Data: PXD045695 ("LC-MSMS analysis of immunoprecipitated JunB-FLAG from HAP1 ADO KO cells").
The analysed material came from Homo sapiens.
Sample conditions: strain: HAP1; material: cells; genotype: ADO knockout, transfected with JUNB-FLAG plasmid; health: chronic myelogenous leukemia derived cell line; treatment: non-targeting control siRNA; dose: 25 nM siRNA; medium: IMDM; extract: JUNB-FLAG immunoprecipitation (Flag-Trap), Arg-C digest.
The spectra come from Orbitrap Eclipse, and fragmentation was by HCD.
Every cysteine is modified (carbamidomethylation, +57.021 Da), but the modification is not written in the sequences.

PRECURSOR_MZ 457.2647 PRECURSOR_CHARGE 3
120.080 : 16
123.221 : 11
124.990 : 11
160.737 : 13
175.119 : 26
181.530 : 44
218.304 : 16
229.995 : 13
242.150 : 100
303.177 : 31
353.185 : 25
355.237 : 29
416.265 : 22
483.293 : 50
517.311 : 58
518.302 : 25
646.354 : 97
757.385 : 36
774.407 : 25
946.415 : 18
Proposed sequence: IQLQIQETLQR
Confidence: 0.99
Modifications: none
Elemental formula: C59H104N18O19
Calculated mass: 1368.7725 Da
Bonds covered: 9 of 10
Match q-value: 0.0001
Protein: Nuclear pore complex protein Nup155 (NUP155, O75694)
Protein positions: 1153-1163
Protein's organism: Homo sapiens
Stretches of unproven order: I1-Q2
What each peak is:
175.119: y1
303.177: y2
416.265: y3
517.311: y4
646.354: y5
774.407: y6
242.150: b2
355.237: b3
483.293: b4
757.385: y6-NH3